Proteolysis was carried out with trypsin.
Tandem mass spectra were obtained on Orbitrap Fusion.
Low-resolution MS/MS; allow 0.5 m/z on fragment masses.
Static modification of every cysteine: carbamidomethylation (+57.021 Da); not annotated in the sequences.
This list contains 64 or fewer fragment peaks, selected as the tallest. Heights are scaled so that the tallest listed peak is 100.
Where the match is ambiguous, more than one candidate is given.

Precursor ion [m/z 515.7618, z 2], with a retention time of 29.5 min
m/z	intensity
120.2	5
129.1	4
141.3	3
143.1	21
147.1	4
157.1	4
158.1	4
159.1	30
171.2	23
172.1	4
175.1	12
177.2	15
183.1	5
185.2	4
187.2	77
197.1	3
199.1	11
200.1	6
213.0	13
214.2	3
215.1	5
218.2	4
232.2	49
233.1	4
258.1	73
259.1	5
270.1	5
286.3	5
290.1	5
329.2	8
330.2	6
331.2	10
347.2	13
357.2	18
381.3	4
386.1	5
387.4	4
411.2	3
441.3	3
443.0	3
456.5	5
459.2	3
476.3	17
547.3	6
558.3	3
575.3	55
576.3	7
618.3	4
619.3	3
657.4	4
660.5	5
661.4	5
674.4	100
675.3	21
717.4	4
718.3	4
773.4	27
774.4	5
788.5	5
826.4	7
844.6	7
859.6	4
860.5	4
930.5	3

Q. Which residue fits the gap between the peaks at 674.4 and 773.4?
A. The step is 99.0; valine (V) has residue mass 99.1 and matches it.

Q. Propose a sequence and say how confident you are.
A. DAAVVVEDGR
Conf.: 99%
Runners-up: none in contention

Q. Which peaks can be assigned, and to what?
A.
y1-H2O: 157.1
y1-NH3: 158.1
a2: 159.1
y1: 175.1
b2: 187.2
y2: 232.2
b3: 258.1
y3: 347.2
b4: 357.2
y4-NH3: 459.2
y4: 476.3
y5-NH3: 558.3
y5: 575.3
y5 13C: 576.3
y6-NH3: 657.4
y6: 674.4
y6 13C: 675.3
y7: 773.4
y7 13C: 774.4
y8-H2O: 826.4
y8: 844.6